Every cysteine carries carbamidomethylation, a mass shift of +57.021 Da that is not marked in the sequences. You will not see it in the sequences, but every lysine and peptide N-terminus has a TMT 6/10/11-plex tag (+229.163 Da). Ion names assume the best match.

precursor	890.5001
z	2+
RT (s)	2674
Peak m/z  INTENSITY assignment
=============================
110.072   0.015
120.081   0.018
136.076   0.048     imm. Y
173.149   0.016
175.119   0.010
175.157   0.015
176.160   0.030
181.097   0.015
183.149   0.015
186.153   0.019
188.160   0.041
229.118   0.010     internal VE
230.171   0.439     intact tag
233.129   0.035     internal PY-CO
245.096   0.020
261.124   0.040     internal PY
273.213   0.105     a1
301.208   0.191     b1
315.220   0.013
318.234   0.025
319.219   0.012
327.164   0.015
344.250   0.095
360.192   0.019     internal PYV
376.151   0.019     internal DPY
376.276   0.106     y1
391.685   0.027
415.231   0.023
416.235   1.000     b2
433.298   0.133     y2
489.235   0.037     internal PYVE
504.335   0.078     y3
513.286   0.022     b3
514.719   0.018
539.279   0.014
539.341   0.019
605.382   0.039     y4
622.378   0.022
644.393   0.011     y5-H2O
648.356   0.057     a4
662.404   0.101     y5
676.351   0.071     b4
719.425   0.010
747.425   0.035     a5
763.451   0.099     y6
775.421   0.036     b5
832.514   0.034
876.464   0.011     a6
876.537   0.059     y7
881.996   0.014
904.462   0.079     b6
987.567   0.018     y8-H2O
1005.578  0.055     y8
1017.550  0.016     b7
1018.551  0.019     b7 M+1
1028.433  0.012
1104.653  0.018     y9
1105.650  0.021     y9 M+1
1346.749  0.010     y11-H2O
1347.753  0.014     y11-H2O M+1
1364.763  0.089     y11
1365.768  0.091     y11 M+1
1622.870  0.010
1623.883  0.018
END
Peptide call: ADPYVEITGTAGK
Probability correct: 99%
Runners-up: none close
Modified residues: only the fixed ones; Molecular formula: C74[13C]8H132N16[15N]2O25; Mass error: +2.0 ppm; Cleavages seen: 12 of 12; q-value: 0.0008; Source protein: Deoxynucleoside triphosphate triphosphohydrolase SAMHD1 (Samhd1, Q60710); Taxon: Mus musculus; Residues the ladder does not order: none

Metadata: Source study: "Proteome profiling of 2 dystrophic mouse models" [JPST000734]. The sample comes from Mus musculus. Recorded for this sample: strain: C57BL/6 background; material: tibialis anterior muscle; health: mixed: healthy and Duchenne muscular dystrophy models; multiplexed genotypes: wild type, mdx, mdx52 (3 mice each); fraction: IEF fraction 33. Proteins were cut into peptides with trypsin. Instrument: Q Exactive (fragmentation by HCD).